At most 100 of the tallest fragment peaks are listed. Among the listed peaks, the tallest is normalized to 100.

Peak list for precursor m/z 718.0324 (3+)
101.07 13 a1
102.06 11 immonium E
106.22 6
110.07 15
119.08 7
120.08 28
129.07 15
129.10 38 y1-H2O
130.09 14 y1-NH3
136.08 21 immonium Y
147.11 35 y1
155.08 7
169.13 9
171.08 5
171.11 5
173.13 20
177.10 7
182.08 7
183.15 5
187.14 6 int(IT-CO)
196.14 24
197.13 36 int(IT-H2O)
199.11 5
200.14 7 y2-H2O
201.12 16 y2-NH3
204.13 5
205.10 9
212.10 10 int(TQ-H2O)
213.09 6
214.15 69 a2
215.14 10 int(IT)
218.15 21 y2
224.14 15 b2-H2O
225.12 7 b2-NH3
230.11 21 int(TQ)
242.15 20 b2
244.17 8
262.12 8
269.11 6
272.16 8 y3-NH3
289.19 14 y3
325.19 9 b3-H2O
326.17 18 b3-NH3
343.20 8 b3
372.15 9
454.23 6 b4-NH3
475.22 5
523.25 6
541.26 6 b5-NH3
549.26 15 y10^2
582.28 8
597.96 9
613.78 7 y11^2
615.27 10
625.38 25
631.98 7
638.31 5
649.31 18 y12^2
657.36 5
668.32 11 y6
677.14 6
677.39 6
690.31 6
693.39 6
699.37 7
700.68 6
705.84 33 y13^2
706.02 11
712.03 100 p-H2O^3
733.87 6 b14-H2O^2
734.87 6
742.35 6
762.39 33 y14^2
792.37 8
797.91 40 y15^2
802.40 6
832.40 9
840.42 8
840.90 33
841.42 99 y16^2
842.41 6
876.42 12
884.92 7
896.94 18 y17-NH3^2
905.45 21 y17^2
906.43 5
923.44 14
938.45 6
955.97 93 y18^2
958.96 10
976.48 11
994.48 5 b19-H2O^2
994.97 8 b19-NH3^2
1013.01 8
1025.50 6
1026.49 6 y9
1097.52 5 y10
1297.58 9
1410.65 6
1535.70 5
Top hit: QITQSALLAEARSDYSEAAK
Reliability: firm, 99%
Modified residues: none
Monoisotopic mass: 2151.0808 Da
Error: -2.5 ppm
Share of listed intensity explained: 65%
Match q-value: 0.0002
Source protein: DNA-dependent protein kinase catalytic subunit (PRKDC, P78527)
Residues: 2951-2970
Species: Homo sapiens
Order taken from the database: Q1-I2, R12-D14, Y15-E17

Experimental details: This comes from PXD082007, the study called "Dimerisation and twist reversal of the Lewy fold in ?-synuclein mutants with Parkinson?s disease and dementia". organism=Homo sapiens. Conditions of this sample: material: brain; extract: sarkosyl-insoluble fraction; method: label-free LC-MS/MS, Q Exactive Plus. Proteolysis was carried out with trypsin. Fragmentation method: HCD.